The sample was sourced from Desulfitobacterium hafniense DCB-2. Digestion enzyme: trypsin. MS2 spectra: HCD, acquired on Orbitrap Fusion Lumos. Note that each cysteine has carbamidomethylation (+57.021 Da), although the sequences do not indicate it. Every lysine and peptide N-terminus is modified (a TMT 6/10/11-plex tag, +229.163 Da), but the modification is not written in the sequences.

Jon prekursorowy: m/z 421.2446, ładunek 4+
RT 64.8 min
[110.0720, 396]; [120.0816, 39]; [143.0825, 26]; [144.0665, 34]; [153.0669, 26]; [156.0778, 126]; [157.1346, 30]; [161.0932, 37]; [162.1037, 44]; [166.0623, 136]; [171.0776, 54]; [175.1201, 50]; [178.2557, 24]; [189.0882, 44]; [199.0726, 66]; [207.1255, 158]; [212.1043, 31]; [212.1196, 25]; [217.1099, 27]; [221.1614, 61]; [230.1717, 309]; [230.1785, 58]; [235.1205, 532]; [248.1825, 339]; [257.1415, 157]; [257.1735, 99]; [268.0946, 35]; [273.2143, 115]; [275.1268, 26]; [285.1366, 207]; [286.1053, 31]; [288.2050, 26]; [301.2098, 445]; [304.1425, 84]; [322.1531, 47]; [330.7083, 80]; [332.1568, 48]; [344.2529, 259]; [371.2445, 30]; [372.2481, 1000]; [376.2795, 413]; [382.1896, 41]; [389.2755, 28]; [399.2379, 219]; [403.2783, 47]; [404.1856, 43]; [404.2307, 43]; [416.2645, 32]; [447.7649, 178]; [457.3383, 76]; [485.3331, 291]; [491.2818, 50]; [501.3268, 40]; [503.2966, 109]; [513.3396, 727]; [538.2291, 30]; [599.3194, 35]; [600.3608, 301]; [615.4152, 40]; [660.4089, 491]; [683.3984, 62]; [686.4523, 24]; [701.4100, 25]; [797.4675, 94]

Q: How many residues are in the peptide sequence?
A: Peptide length = 11 residues.

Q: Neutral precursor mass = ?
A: Subtract 1.00728 from the m/z and multiply the result by 4: 1680.949 Da.

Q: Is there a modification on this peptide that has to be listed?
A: No modifications to list.

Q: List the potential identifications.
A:
- AAIDTSPHFHK [almost certain]

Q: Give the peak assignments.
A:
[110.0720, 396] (Imm-H); [120.0816, 39] (Imm-F); [143.0825, 26] (?); [144.0665, 34] (?); [153.0669, 26] (?); [156.0778, 126] (?); [157.1346, 30] (?); [161.0932, 37] (TS-CO internal); [162.1037, 44] (?); [166.0623, 136] (?); [171.0776, 54] (TS-H2O internal); [175.1201, 50] (?); [178.2557, 24] (?); [189.0882, 44] (TS internal); [199.0726, 66] (?); [207.1255, 158] (PH-CO internal); [212.1043, 31] (?); [212.1196, 25] (?); [217.1099, 27] (?); [221.1614, 61] (?); [230.1717, 309] (cleaved tag); [230.1785, 58] (?); [235.1205, 532] (PH internal); [248.1825, 339] (?); [257.1415, 157] (HF-CO internal); [257.1735, 99] (y2²⁺); [268.0946, 35] (?); [273.2143, 115] (a1); [275.1268, 26] (?); [285.1366, 207] (HF internal); [286.1053, 31] (?); [288.2050, 26] (?); [301.2098, 445] (b1); [304.1425, 84] (SPH-H2O internal); [322.1531, 47] (SPH internal); [330.7083, 80] (y3²⁺); [332.1568, 48] (?); [344.2529, 259] (a2); [371.2445, 30] (?); [372.2481, 1000] (b2); [376.2795, 413] (y1); [382.1896, 41] (PHF internal); [389.2755, 28] (?); [399.2379, 219] (y4²⁺); [403.2783, 47] (?); [404.1856, 43] (?); [404.2307, 43] (?); [416.2645, 32] (?); [447.7649, 178] (y5²⁺); [457.3383, 76] (a3); [485.3331, 291] (b3); [491.2818, 50] (y6²⁺); [501.3268, 40] (?); [503.2966, 109] (?); [513.3396, 727] (y2); [538.2291, 30] (?); [599.3194, 35] (y8²⁺); [600.3608, 301] (b4); [615.4152, 40] (?); [660.4089, 491] (y3); [683.3984, 62] (b5-H2O); [686.4523, 24] (?); [701.4100, 25] (b5); [797.4675, 94] (y4)

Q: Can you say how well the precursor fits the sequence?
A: Theoretical m/z 421.2411; mass error +8.3 ppm.

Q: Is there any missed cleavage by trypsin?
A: It has none.